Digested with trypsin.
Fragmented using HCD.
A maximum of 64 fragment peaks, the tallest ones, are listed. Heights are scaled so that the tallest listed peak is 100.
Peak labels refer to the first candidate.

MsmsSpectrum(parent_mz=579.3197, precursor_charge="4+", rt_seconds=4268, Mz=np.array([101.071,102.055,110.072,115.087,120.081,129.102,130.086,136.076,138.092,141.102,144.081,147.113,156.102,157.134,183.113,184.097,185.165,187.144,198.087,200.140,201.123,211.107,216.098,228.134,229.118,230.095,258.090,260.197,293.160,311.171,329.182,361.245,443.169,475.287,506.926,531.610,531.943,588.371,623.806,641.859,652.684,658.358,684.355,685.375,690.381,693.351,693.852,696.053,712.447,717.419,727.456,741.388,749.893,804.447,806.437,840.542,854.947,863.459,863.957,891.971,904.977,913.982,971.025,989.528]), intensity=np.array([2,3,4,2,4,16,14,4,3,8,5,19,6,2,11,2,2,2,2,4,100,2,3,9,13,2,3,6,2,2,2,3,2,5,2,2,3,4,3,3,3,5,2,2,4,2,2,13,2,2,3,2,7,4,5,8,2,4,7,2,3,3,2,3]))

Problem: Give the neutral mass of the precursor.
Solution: 2313.250 Da, obtained as 4 × (m/z − 1.00728).

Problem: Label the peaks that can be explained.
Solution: imm. Q = 101.071 | imm. E = 102.055 | y1-H2O = 129.102 | y1-NH3 = 130.086 | y1 = 147.113 | internal-QS-H2O = 198.087 | internal-LN-CO = 200.140 | a2 = 201.123 | b2-H2O = 211.107 | internal-QS = 216.098 | internal-LN = 228.134 | b2 = 229.118 | internal-PC[+57.0215]-CO = 230.095 | internal-PC[+57.0215] = 258.090 | y2 = 260.197 | internal-INT-H2O = 311.171 | internal-INT = 329.182 | y3 = 361.245 | internal-PC[+57.0215]GQ = 443.169 | y4 = 475.287 | y5 = 588.371 | y11^2 = 623.806 | y17^3 = 658.358 | y18^3 = 696.053 | y6 = 717.419 | y7 = 804.447 | b15-H2O^2 = 854.947 | b15^2 = 863.957 | y9 = 989.528

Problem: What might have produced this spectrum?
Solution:
* DLLNLSRKKPC[+57.0215]GQSEINTLK	secure, 99%